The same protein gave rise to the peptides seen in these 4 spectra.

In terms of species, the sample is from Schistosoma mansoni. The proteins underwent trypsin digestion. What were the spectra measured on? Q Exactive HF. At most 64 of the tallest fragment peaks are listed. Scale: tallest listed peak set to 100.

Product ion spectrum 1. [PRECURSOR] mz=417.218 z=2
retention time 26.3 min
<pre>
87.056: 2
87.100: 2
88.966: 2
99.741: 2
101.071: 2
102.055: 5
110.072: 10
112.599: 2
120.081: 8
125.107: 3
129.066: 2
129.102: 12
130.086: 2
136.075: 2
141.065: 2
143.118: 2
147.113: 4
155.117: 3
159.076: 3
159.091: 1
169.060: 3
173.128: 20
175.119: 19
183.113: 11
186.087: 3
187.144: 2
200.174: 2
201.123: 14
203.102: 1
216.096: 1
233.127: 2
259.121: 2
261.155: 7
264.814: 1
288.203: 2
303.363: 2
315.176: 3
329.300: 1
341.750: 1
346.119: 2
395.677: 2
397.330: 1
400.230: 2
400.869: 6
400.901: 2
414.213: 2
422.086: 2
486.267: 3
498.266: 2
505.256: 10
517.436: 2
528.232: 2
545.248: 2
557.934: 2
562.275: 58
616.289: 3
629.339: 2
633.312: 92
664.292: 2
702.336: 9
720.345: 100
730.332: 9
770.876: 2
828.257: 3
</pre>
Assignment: LSAGGC(+57.02)LR
Chance of being right: 0.99
Runners-up: n/a
Assigned peaks:
<pre>
87.056: 2 = unassigned
87.100: 2 = unassigned
88.966: 2 = unassigned
99.741: 2 = unassigned
101.071: 2 = int. AG-CO
102.055: 5 = unassigned
110.072: 10 = unassigned
112.599: 2 = unassigned
120.081: 8 = unassigned
125.107: 3 = unassigned
129.066: 2 = int. AG
129.102: 12 = unassigned
130.086: 2 = unassigned
136.075: 2 = unassigned
141.065: 2 = int. SA-H2O
143.118: 2 = unassigned
147.113: 4 = unassigned
155.117: 3 = unassigned
159.076: 3 = int. SA
159.091: 1 = unassigned
169.060: 3 = unassigned
173.128: 20 = a2
175.119: 19 = y1
183.113: 11 = b2-H2O
186.087: 3 = int. AGG
187.144: 2 = unassigned
200.174: 2 = unassigned
201.123: 14 = b2
203.102: 1 = unassigned
216.096: 1 = int. SAG
233.127: 2 = unassigned
259.121: 2 = unassigned
261.155: 7 = unassigned
264.814: 1 = unassigned
288.203: 2 = y2
303.363: 2 = unassigned
315.176: 3 = unassigned
329.300: 1 = unassigned
341.750: 1 = unassigned
346.119: 2 = int. AGGC(+57.02)
395.677: 2 = unassigned
397.330: 1 = unassigned
400.230: 2 = unassigned
400.869: 6 = unassigned
400.901: 2 = unassigned
414.213: 2 = unassigned
422.086: 2 = unassigned
486.267: 3 = unassigned
498.266: 2 = unassigned
505.256: 10 = y4
517.436: 2 = unassigned
528.232: 2 = unassigned
545.248: 2 = y5-NH3
557.934: 2 = unassigned
562.275: 58 = y5
616.289: 3 = y6-NH3
629.339: 2 = unassigned
633.312: 92 = y6
664.292: 2 = unassigned
702.336: 9 = y7-H2O
720.345: 100 = y7
730.332: 9 = unassigned
770.876: 2 = unassigned
828.257: 3 = unassigned
</pre>

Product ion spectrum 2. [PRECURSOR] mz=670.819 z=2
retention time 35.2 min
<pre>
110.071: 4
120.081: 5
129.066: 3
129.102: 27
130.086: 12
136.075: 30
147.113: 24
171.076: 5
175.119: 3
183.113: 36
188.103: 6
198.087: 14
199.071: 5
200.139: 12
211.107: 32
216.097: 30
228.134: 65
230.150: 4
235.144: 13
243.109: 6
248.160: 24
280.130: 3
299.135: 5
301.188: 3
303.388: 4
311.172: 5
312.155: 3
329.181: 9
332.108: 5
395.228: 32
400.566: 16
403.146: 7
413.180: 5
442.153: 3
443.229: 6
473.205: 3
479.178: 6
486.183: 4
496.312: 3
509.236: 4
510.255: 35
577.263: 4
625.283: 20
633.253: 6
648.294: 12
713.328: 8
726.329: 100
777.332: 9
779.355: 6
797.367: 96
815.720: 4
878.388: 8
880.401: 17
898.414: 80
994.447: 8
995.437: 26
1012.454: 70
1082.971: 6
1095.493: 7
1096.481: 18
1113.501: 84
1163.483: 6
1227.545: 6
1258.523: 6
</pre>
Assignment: LNTNTATDDFTK
Chance of being right: 0.99
Runners-up: n/a
Assigned peaks:
<pre>
110.071: 4 = unassigned
120.081: 5 = imm. F
129.066: 3 = unassigned
129.102: 27 = y1-H2O
130.086: 12 = y1-NH3
136.075: 30 = unassigned
147.113: 24 = y1
171.076: 5 = unassigned
175.119: 3 = unassigned
183.113: 36 = unassigned
188.103: 6 = int. NT-CO
198.087: 14 = int. NT-H2O
199.071: 5 = unassigned
200.139: 12 = a2
211.107: 32 = b2-NH3
216.097: 30 = int. NT
228.134: 65 = b2
230.150: 4 = y2-H2O
235.144: 13 = unassigned
243.109: 6 = unassigned
248.160: 24 = y2
280.130: 3 = unassigned
299.135: 5 = unassigned
301.188: 3 = a3
303.388: 4 = unassigned
311.172: 5 = b3-H2O
312.155: 3 = b3-NH3
329.181: 9 = b3
332.108: 5 = int. TDD
395.228: 32 = y3
400.566: 16 = unassigned
403.146: 7 = int. ATDD
413.180: 5 = unassigned
442.153: 3 = unassigned
443.229: 6 = b4
473.205: 3 = unassigned
479.178: 6 = int. TDDF
486.183: 4 = unassigned
496.312: 3 = unassigned
509.236: 4 = unassigned
510.255: 35 = y4
577.263: 4 = unassigned
625.283: 20 = y5
633.253: 6 = unassigned
648.294: 12 = unassigned
713.328: 8 = unassigned
726.329: 100 = y6
777.332: 9 = unassigned
779.355: 6 = y7-H2O
797.367: 96 = y7
815.720: 4 = unassigned
878.388: 8 = unassigned
880.401: 17 = y8-H2O
898.414: 80 = y8
994.447: 8 = y9-H2O
995.437: 26 = y9-NH3
1012.454: 70 = y9
1082.971: 6 = unassigned
1095.493: 7 = y10-H2O
1096.481: 18 = y10-NH3
1113.501: 84 = y10
1163.483: 6 = unassigned
1227.545: 6 = y11
1258.523: 6 = unassigned
</pre>

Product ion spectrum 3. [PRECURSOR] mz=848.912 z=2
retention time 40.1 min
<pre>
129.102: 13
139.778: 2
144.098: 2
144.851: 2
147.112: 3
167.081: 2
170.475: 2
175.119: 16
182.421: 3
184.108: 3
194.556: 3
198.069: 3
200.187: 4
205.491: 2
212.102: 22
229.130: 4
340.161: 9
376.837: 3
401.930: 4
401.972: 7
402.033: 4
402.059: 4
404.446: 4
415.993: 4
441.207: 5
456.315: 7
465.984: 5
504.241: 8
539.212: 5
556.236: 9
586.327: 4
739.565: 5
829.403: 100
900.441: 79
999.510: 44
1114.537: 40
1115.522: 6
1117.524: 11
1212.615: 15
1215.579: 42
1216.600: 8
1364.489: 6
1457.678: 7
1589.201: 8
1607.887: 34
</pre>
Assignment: AAPNQTDVAPLDEAER
Chance of being right: 0.99
Runners-up: n/a
Assigned peaks:
<pre>
129.102: 13 = unassigned
139.778: 2 = unassigned
144.098: 2 = unassigned
144.851: 2 = unassigned
147.112: 3 = unassigned
167.081: 2 = unassigned
170.475: 2 = unassigned
175.119: 16 = y1
182.421: 3 = unassigned
184.108: 3 = int. PN-CO
194.556: 3 = unassigned
198.069: 3 = unassigned
200.187: 4 = unassigned
205.491: 2 = unassigned
212.102: 22 = int. PN
229.130: 4 = unassigned
340.161: 9 = int. PNQ
376.837: 3 = unassigned
401.930: 4 = unassigned
401.972: 7 = unassigned
402.033: 4 = unassigned
402.059: 4 = unassigned
404.446: 4 = unassigned
415.993: 4 = unassigned
441.207: 5 = int. PNQT
456.315: 7 = unassigned
465.984: 5 = unassigned
504.241: 8 = y4
539.212: 5 = unassigned
556.236: 9 = int. PNQTD
586.327: 4 = unassigned
739.565: 5 = unassigned
829.403: 100 = y7
900.441: 79 = y8
999.510: 44 = y9
1114.537: 40 = y10
1115.522: 6 = unassigned
1117.524: 11 = unassigned
1212.615: 15 = unassigned
1215.579: 42 = y11
1216.600: 8 = unassigned
1364.489: 6 = unassigned
1457.678: 7 = y13
1589.201: 8 = unassigned
1607.887: 34 = unassigned
</pre>

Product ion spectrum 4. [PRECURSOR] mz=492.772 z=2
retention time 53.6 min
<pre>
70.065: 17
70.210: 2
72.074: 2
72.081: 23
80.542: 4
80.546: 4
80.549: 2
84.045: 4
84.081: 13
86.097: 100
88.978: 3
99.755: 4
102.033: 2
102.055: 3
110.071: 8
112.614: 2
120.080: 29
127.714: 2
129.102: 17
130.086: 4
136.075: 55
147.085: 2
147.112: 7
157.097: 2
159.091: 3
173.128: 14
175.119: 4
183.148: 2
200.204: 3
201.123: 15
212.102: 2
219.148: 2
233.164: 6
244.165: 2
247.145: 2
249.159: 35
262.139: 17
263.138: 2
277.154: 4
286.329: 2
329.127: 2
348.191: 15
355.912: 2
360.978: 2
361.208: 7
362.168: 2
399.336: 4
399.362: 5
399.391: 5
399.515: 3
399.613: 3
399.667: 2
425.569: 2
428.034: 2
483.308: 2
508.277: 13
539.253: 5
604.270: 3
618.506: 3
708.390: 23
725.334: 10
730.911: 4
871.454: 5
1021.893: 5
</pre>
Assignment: LYSIFVDK
Chance of being right: 0.99
Runners-up: n/a
Assigned peaks:
<pre>
70.065: 17 = unassigned
70.210: 2 = unassigned
72.074: 2 = unassigned
72.081: 23 = imm. V
80.542: 4 = unassigned
80.546: 4 = unassigned
80.549: 2 = unassigned
84.045: 4 = unassigned
84.081: 13 = imm. K-NH3
86.097: 100 = imm. L/I
88.978: 3 = unassigned
99.755: 4 = unassigned
102.033: 2 = unassigned
102.055: 3 = unassigned
110.071: 8 = unassigned
112.614: 2 = unassigned
120.080: 29 = imm. F
127.714: 2 = unassigned
129.102: 17 = y1-H2O
130.086: 4 = y1-NH3
136.075: 55 = imm. Y
147.085: 2 = unassigned
147.112: 7 = y1
157.097: 2 = unassigned
159.091: 3 = unassigned
173.128: 14 = int. SI-CO
175.119: 4 = unassigned
183.148: 2 = unassigned
200.204: 3 = unassigned
201.123: 15 = int. SI
212.102: 2 = unassigned
219.148: 2 = int. FV-CO
233.164: 6 = unassigned
244.165: 2 = unassigned
247.145: 2 = int. FV
249.159: 35 = a2
262.139: 17 = y2
263.138: 2 = unassigned
277.154: 4 = b2
286.329: 2 = unassigned
329.127: 2 = unassigned
348.191: 15 = int. SIF
355.912: 2 = unassigned
360.978: 2 = unassigned
361.208: 7 = y3
362.168: 2 = int. FVD
399.336: 4 = unassigned
399.362: 5 = unassigned
399.391: 5 = unassigned
399.515: 3 = unassigned
399.613: 3 = unassigned
399.667: 2 = unassigned
425.569: 2 = unassigned
428.034: 2 = unassigned
483.308: 2 = unassigned
508.277: 13 = y4
539.253: 5 = unassigned
604.270: 3 = unassigned
618.506: 3 = unassigned
708.390: 23 = y6
725.334: 10 = unassigned
730.911: 4 = unassigned
871.454: 5 = y7
1021.893: 5 = unassigned
</pre>

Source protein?
LLGL domain-containing protein (A0A5K4F378).

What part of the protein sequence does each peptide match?
LNTNTATDDFTK (183-194), LSAGGCLR (585-592), AAPNQTDVAPLDEAER (878-893), LYSIFVDK (966-973).

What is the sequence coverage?
Of 1303 residues, they cover 44 (3%).